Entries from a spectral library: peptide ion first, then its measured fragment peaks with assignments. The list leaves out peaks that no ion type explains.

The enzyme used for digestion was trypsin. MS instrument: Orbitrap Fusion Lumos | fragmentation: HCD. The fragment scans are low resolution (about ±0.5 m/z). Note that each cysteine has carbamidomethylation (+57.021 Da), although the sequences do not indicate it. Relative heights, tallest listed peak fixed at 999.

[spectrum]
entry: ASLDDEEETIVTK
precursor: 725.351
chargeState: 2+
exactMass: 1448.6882
# mass/charge	int	assignment
159.14	232	b2
248.14	344	y2
254.04	235	b3-H2O
347.24	398	y3
561.37	197	y5
690.38	366	y6
819.54	331	y7
820.58	203	y7 13C
948.52	272	y8
949.50	196	y8 13C
1063.55	607	y9
1064.61	230	y9 13C
1178.58	999	y10
1179.61	581	y10 13C
Probability: 0.99